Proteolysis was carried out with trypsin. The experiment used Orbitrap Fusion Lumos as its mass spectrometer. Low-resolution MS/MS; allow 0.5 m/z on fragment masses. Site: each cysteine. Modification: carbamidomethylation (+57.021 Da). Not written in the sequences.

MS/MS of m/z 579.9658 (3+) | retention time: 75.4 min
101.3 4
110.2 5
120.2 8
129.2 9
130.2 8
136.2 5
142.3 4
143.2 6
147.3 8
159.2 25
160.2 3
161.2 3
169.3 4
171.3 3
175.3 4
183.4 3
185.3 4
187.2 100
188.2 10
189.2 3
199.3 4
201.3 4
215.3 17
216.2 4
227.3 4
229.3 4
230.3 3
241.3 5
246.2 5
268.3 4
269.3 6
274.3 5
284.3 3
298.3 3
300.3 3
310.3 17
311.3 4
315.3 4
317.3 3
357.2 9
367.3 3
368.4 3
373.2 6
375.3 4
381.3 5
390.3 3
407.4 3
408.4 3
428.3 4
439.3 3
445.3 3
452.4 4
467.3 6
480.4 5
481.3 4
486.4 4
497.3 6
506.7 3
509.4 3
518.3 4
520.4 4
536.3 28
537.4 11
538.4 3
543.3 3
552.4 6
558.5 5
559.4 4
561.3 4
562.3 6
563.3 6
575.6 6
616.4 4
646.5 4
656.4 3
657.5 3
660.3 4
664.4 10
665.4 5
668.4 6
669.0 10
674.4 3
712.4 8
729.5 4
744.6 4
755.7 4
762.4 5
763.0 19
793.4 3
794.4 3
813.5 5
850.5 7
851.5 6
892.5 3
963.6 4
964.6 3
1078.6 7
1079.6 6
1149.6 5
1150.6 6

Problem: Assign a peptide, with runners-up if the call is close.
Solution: TITSWADLWKPEYK
Conf.: 99%

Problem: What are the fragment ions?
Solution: y1-H2O 129.2; Y immonium 136.2; W immonium 159.2; a2 187.2; b2 215.3; b3-H2O 298.3; y2 310.3; y3 439.3; y4-H2O 518.3; y4 536.3; y4 iso1 537.4; y5-H2O 646.5; y5 664.4; y5 iso1 665.4; y10 2+ 668.4; y6 850.5; y7 963.6; y8 1078.6; y8 iso1 1079.6; y9 1149.6

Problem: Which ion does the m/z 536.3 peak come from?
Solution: The m/z 536.3 peak is y4, meaning the last 4 residues (PEYK), charge 1+.

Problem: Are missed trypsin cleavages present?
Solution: Missed sites: 0.

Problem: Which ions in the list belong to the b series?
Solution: b2.

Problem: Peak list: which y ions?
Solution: y2, y3, y4, y5, y6, y7, y8, y9 and y10.